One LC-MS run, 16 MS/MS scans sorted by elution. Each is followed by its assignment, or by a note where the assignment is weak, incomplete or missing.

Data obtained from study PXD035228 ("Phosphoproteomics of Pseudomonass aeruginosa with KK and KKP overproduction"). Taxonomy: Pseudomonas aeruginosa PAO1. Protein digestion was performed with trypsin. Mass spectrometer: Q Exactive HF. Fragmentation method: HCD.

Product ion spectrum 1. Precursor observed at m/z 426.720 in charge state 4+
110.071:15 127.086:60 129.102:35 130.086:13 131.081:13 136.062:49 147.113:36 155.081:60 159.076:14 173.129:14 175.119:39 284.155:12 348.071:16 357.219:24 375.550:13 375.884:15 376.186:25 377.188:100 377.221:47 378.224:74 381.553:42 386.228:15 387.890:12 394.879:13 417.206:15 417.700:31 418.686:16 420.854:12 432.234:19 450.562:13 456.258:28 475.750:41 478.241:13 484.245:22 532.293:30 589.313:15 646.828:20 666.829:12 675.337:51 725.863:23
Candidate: GPVTGN[+0.9840]NISHAHNKTR
Confidence: highly likely
Next best: GPVTGNN[+0.9840]ISHAHNKTR - less likely
The doubt is over which residue is modified.
Theoretical neutral mass: 1702.8499 Da
Measured neutral mass: 1702.851 Da
Fragment matches (top candidate): y1 at 175.12, y7++ at 432.23, y8++ at 475.75, y9++ at 532.29, y10++ at 589.31, y11++ at 646.83, y12++ at 675.34, y12+++ at 450.56, y13++ at 725.86, y13+++ at 484.25, b2 at 155.08, y12-NH3++ at 666.83, a2 at 127.09, immonium H at 110.07

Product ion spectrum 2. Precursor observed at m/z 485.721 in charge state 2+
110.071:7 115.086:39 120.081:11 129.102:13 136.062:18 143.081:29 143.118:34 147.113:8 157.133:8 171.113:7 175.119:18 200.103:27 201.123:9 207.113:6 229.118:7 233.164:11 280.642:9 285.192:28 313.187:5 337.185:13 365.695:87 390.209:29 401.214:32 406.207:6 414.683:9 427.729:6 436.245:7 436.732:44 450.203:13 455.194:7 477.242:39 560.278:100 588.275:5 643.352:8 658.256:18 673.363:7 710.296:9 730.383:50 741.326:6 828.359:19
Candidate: AAGIT[+79.9663]SGSAR
Confidence: almost certain
Theoretical neutral mass: 969.4281 Da
Measured neutral mass: 969.427 Da
Fragment matches: y1 at 175.12, y4 at 390.21, y5 at 477.24, y6 at 658.26, y8 at 828.36, y8++ at 414.68, y9++ at 450.20, b2 at 143.08, b3 at 200.10, b4 at 313.19, y6-H3PO4 at 560.28, y6-H3PO4++ at 280.64, y7-H3PO4 at 673.36, y7-H3PO4++ at 337.19, y8-H3PO4 at 730.38, y8-H3PO4++ at 365.70, y9-H3PO4++ at 401.21, a2 at 115.09, a4 at 285.19, precursor-H3PO4++ at 436.73, internal GI-CO at 143.12, internal GI at 171.11

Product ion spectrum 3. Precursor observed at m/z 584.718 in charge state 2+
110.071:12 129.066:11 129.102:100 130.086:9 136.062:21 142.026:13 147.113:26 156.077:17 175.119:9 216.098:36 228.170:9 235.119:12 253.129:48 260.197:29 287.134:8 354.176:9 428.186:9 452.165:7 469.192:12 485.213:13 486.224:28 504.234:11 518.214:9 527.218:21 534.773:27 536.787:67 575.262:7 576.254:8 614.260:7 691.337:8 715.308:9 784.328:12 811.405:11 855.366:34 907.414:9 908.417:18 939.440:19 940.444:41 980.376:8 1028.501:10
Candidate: TNAS[+79.9663]TEMTPH
Confidence: almost certain
Theoretical neutral mass: 1167.4268 Da
Measured neutral mass: 1167.421 Da
Fragment matches: y1 at 156.08, y2 at 253.13, y3 at 354.18, y4 at 485.21, y5 at 614.26, y6 at 715.31, b2 at 216.10, b3 at 287.13, y2-H2O at 235.12, y7-H3PO4 at 784.33, y8-H3PO4 at 855.37, y8-H3PO4++ at 428.19, immonium H at 110.07

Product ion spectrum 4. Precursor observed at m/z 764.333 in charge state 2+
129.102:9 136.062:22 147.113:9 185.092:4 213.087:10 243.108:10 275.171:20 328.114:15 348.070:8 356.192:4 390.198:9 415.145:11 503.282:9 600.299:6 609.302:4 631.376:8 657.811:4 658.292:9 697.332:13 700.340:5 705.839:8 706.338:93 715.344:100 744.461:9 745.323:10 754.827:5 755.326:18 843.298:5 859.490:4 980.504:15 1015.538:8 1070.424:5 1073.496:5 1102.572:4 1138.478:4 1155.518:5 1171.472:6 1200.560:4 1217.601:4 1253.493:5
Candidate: PDDSSS[+79.9663]DIKLDGAK
Confidence: more likely than not
Next best: PDDSS[+79.9663]SDIKLDGAK - less likely
The doubt is over which residue is modified.
Measured neutral mass: 1526.651 Da
Fragment matches (top candidate): y1 at 147.11, y3 at 275.17, y4 at 390.20, y5 at 503.28, y6 at 631.38, y7 at 744.46, y8 at 859.49, y11 at 1200.56, y12++ at 658.29, b2 at 213.09, b3 at 328.11, b4 at 415.15, b11 at 1253.49, y1-H2O at 129.10, y10-H3PO4 at 1015.54, y11-H3PO4 at 1102.57, y12-H3PO4 at 1217.60, y12-H3PO4++ at 609.30, b11-H3PO4 at 1155.52, a2 at 185.09, precursor-H3PO4++ at 715.34, precursor-H2O++ at 755.33

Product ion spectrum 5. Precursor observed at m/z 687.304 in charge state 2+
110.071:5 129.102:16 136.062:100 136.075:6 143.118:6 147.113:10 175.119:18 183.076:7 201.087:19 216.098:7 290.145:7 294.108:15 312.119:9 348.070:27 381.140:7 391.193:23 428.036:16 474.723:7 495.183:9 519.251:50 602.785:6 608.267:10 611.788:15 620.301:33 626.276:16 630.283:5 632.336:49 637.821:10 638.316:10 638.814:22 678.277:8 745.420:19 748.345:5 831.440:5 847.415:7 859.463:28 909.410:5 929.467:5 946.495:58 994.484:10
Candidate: MS[+79.9663]QSNLIQTDR via the M+1 peak
Confidence: almost certain
Theoretical neutral mass: 1371.5854 Da
Measured neutral mass: 1372.593 Da (M+1 peak)
Fragment matches: y1 at 175.12, y2 at 290.15, y3 at 391.19, y4 at 519.25, y5 at 632.34, y6 at 745.42, y7 at 859.46, y8 at 946.50, y8-NH3 at 929.47

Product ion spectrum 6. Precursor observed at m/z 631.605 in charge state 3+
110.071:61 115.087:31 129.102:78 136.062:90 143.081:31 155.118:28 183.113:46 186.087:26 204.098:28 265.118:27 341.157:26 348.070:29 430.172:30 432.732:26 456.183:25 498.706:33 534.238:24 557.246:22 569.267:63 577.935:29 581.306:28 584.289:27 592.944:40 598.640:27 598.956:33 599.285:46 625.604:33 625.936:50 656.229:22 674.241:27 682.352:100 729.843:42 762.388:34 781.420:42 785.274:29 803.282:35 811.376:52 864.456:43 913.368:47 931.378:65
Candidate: EYHEDEKT[+79.9663]VLLDHQG
Confidence: almost certain
Theoretical neutral mass: 1891.7989 Da
Measured neutral mass: 1891.793 Da
Fragment matches: y2 at 204.10, y3 at 341.16, y4 at 456.18, y5 at 569.27, y6 at 682.35, y7 at 781.42, y13+++ at 534.24, b3 at 430.17, b5 at 674.24, b6 at 803.28, b7 at 931.38, y2-H2O at 186.09, y8-H3PO4 at 864.46, y8-H3PO4++ at 432.73, b5-H2O at 656.23, b6-H2O at 785.27, b7-H2O at 913.37, b9-H3PO4++ at 557.25, a2 at 265.12, precursor-H2O+++ at 625.60, precursor-NH3+++ at 625.94, immonium H at 110.07

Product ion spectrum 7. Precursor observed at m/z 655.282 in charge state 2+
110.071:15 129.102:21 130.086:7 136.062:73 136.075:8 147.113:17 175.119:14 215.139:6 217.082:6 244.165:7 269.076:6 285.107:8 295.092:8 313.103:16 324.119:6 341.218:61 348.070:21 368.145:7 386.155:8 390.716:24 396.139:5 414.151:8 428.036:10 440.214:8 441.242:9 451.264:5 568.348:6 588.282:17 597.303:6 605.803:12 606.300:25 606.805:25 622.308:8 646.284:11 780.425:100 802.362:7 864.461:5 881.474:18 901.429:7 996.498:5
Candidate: MT[+79.9663]DTPDVQPPK via the M+1 peak
Confidence: almost certain
Theoretical neutral mass: 1307.5469 Da
Measured neutral mass: 1308.549 Da (M+1 peak)
Fragment matches: y1 at 147.11, y2 at 244.17, y3 at 341.22, y5 at 568.35, y7 at 780.43, y7++ at 390.72, y8 at 881.47, y8++ at 441.24, y9 at 996.50, y1-H2O at 129.10, y1-NH3 at 130.09, y4-H2O at 451.26, internal DT at 217.08, internal PDVQ at 440.21

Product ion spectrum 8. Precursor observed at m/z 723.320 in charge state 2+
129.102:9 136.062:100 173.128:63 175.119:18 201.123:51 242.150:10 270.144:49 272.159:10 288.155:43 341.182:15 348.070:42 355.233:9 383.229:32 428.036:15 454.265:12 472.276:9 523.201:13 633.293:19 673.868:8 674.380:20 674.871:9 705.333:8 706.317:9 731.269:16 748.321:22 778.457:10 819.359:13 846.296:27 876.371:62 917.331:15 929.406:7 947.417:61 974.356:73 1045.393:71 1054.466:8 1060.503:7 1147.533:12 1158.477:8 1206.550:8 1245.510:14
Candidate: SLSIAGAN[+0.9840]GS[+79.9663]SASSR
Confidence: more likely than not
Measured neutral mass: 1444.625 Da
Fragment matches: y1 at 175.12, y7 at 731.27, y8 at 846.30, y9 at 917.33, y10 at 974.36, y11 at 1045.39, y11++ at 523.20, y12 at 1158.48, y13 at 1245.51, b2 at 201.12, b3 at 288.16, b5 at 472.28, y7-H3PO4 at 633.29, y8-H3PO4 at 748.32, y9-H3PO4 at 819.36, y10-H3PO4 at 876.37, y11-H3PO4 at 947.42, y12-H3PO4 at 1060.50, y13-H3PO4 at 1147.53, b3-H2O at 270.14, b4-H2O at 383.23, b5-H2O at 454.27, a2 at 173.13, internal IAG at 242.15, internal SIA at 272.16

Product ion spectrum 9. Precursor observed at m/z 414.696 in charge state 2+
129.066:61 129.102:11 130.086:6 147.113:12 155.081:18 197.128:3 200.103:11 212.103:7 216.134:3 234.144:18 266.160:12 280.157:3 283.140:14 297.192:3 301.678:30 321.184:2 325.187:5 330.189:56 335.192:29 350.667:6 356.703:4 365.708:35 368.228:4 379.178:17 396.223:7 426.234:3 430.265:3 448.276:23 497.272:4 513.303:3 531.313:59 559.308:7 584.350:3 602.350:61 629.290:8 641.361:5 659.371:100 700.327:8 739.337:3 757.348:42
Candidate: AGAT[+79.9663]LTSK
Confidence: almost certain
Theoretical neutral mass: 827.3790 Da
Measured neutral mass: 827.377 Da
Fragment matches: y1 at 147.11, y2 at 234.14, y3 at 335.19, y4 at 448.28, y5 at 629.29, y6 at 700.33, y6++ at 350.67, y7 at 757.35, y7++ at 379.18, b2 at 129.07, b3 at 200.10, y1-H2O at 129.10, y1-NH3 at 130.09, y2-H2O at 216.13, y4-H2O at 430.27, y5-H3PO4 at 531.31, y5-H3PO4++ at 266.16, y6-H3PO4 at 602.35, y6-H3PO4++ at 301.68, y7-H3PO4 at 659.37, y7-H2O at 739.34, y7-H3PO4++ at 330.19, b4-H3PO4 at 283.14, b5-H3PO4 at 396.22, b6-H3PO4 at 497.27, precursor-H3PO4++ at 365.71

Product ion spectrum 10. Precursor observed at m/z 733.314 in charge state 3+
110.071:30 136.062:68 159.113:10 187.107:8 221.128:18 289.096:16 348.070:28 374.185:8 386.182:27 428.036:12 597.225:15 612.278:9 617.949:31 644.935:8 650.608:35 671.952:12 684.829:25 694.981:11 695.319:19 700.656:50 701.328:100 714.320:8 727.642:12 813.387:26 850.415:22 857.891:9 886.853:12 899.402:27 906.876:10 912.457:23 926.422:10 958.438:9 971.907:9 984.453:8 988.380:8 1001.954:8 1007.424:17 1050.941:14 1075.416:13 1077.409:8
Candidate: TFHAEAGVVISAS[+79.9663]HNPHDDN
Confidence: more likely than not
Next best: TFHAEAGVVIS[+79.9663]ASHNPHDDN - less likely
The doubt is over which residue is modified.
Measured neutral mass: 2196.920 Da
Fragment matches (top candidate): y5 at 597.23, y17++ at 906.88, y18+++ at 650.61, b3 at 386.18, b7 at 714.32, b8 at 813.39, b9 at 912.46, y9-H3PO4 at 988.38, y10-H3PO4 at 1075.42, y17-H3PO4++ at 857.89, y18-H3PO4++ at 926.42, b19-H3PO4++ at 984.45, a2 at 221.13, precursor-H3PO4+++ at 700.66, precursor-NH3+++ at 727.64, immonium H at 110.07

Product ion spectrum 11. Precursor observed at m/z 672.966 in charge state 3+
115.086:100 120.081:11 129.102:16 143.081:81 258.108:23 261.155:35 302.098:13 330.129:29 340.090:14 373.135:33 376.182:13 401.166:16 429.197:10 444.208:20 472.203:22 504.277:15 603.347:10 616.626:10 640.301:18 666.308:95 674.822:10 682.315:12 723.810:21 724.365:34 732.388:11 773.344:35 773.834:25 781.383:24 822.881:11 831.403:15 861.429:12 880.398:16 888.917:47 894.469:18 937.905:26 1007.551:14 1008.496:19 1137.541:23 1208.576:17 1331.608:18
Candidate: DAAASGETRAASEPEEAGEPA via the M+1 peak
Confidence: about even
Measured neutral mass: 2015.876 Da (M+1 peak)
Fragment matches: y5 at 444.21, b3 at 258.11

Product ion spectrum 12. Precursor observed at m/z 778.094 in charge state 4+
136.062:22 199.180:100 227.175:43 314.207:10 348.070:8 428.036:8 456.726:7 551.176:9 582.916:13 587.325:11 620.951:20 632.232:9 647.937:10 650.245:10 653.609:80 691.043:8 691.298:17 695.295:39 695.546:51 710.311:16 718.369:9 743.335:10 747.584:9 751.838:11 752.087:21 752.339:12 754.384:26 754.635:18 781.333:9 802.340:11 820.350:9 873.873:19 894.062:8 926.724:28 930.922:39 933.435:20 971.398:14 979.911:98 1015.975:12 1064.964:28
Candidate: GLISGSGM[+15.9949]DVGLPDGQMGNS[+79.9663]EVGHMNLGAGR
Confidence: less likely
Next best: GLIS[+79.9663]GSGM[+15.9949]DVGLPDGQMGNSEVGHMNLGAGR - less likely
The doubt is over which residue is modified.
Measured neutral mass: 3108.347 Da
Fragment matches (top candidate): y6 at 587.33, y7 at 718.37, y9++ at 456.73, b10 at 933.44

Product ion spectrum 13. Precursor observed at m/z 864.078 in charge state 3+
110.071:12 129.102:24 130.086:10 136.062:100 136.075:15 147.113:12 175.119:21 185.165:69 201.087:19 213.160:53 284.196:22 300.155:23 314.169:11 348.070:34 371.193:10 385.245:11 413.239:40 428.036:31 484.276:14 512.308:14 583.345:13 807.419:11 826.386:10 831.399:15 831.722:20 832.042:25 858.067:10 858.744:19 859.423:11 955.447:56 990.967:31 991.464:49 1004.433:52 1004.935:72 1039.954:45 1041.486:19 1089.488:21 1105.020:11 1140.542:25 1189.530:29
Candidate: VLAEVAPTSEEVSHGVVDAET[+79.9663]QSR
Confidence: about even
Next best: VLAEVAPTSEEVS[+79.9663]HGVVDAETQSR - less likely; VLAEVAPTSEEVSHGVVDAETQS[+79.9663]R - less likely; VLAEVAPTS[+79.9663]EEVSHGVVDAETQSR - less likely
The doubt is over which residue is modified.
Measured neutral mass: 2589.212 Da
Fragment matches (top candidate): y1 at 175.12, y18++ at 1004.43, y19++ at 1039.95, y20++ at 1089.49, y22++ at 1189.53, b2 at 213.16, b3 at 284.20, b4 at 413.24, b5 at 512.31, b6 at 583.35, y18-H3PO4++ at 955.45, y19-H3PO4++ at 990.97, y21-H3PO4++ at 1105.02, y22-H3PO4++ at 1140.54, a2 at 185.17, a4 at 385.25, precursor-H2O+++ at 858.07, internal AE at 201.09, internal AEV at 300.16, internal LAE at 314.17, internal AEVA at 371.19, immonium H at 110.07, y19-H3PO4++ M+1 at 991.46, y18++ M+1 at 1004.94

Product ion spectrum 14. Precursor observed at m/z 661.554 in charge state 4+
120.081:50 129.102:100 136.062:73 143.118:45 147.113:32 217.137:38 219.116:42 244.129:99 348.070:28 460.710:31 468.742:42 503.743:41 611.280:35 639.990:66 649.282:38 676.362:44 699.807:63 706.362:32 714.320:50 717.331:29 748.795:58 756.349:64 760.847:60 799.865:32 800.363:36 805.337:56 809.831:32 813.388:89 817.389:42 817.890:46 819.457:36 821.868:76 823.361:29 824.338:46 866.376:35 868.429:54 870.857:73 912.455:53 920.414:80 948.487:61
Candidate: TFHAEAGVVISAS[+79.9663]HNPHDDNGIKF
Confidence: about even
Measured neutral mass: 2642.187 Da
Fragment matches: y14++ at 809.83, y15++ at 866.38, b7 at 714.32, b8 at 813.39, b9 at 912.46, y13-H3PO4++ at 717.33, y14-H3PO4++ at 760.85, y15-H3PO4++ at 817.39, immonium F at 120.08, y15-H3PO4++ M+1 at 817.89

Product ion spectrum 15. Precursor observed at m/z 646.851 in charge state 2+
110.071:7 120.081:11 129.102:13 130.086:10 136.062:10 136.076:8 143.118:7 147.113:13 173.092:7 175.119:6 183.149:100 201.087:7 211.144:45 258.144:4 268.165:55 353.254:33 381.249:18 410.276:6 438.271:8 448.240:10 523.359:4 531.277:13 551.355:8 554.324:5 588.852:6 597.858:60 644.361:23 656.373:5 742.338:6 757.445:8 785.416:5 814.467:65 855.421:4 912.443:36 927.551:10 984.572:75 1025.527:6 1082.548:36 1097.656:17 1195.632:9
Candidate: PLGIGILT[+79.9663]TAEK
Confidence: highly likely
Next best: PLGIGILTT[+79.9663]AEK - less likely
The doubt is over which residue is modified.
Theoretical neutral mass: 1291.6789 Da
Measured neutral mass: 1291.687 Da
Fragment matches (top candidate): y1 at 147.11, y4 at 448.24, y6 at 742.34, y7 at 855.42, y8 at 912.44, y9 at 1025.53, y10 at 1082.55, y11 at 1195.63, b2 at 211.14, b3 at 268.17, b4 at 381.25, b5 at 438.27, b6 at 551.36, y1-H2O at 129.10, y1-NH3 at 130.09, y2-H2O at 258.14, y5-H3PO4 at 531.28, y6-H3PO4 at 644.36, y7-H3PO4 at 757.45, y8-H3PO4 at 814.47, y9-H3PO4 at 927.55, y10-H3PO4 at 984.57, y11-H3PO4 at 1097.66, a2 at 183.15, a4 at 353.25, a5 at 410.28, a6 at 523.36, precursor-H3PO4++ at 597.86, internal TA at 173.09, internal AE at 201.09

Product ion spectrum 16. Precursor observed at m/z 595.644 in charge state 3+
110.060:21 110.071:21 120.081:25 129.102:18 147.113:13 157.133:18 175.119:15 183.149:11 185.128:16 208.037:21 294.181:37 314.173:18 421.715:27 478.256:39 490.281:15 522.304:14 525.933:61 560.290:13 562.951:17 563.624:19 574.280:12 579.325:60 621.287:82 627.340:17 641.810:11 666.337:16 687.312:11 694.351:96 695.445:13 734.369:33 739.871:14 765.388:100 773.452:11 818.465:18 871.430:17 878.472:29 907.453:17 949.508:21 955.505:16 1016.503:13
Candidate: MT[+79.9663]KPAILALADGSIFR via the M+1 peak
Confidence: highly likely
Theoretical neutral mass: 1782.9103 Da
Measured neutral mass: 1783.910 Da (M+1 peak)
Fragment matches: y1 at 175.12, y4 at 522.30, y5 at 579.33, y6 at 694.35, y7 at 765.39, y8 at 878.47, y9 at 949.51, immonium F at 120.08